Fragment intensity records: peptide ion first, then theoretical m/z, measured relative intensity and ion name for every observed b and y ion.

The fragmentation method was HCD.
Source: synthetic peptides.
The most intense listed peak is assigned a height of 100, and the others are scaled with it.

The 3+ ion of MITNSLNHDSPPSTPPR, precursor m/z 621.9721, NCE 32
175.1190	5	y1
245.1318	26	b2
327.6821	8	y6(2+)
346.1795	5	b3
369.2245	34	y3
376.2085	40	y7(2+)
470.2722	7	y4
513.7373	4	b9(2+)
545.7675	9	y10(2+)
557.3042	12	y5
602.7889	8	y11(2+)
654.3569	45	y6
659.3309	6	y12(2+)
702.8469	13	y13(2+)
751.4097	48	y7
759.8684	18	y14(2+)
810.3923	100	y15(2+)
838.4418	34	y8
866.9343	19	y16(2+)
953.4687	25	y9
1026.4673	2	b9
1090.5276	13	y10
1113.4994	12	b10
1204.5706	8	y11

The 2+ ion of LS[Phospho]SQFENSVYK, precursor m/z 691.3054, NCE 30
147.1128	20	y1
281.0897	11	b2
310.1761	34	y2
409.2445	7	y3
496.2766	16	y4
610.3195	27	y5
739.3621	52	y6
772.2913	11	b6
886.4305	100	y7
1014.4891	20	y8
1101.5211	18	y9
1268.5195	5	y10

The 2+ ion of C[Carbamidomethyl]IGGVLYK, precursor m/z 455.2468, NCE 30
147.1128	15	y1
274.1220	9	b2
310.1761	36	y2
331.1435	2	b3
388.1649	2	b4
423.2602	15	y3
487.2333	3	b5
522.3286	2	y4
579.3501	7	y5
636.3715	100	y6
749.4556	11	y7

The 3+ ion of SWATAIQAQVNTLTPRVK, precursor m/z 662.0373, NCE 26
274.1186	42	b2
345.1557	8	b3
446.2034	3	b4
499.3351	8	y4
517.2405	2	b5
600.3828	6	y5
613.8644	5	y11(2+)
677.8937	13	y12(2+)
713.4669	2	y6
734.4357	22	y13(2+)
769.9543	20	y14(2+)
814.5145	2	y7
820.4781	43	y15(2+)
855.9967	100	y16(2+)
928.5574	6	y8
1027.6259	3	y9
1155.6844	3	y10
1226.7216	3	y11
1354.7802	2	y12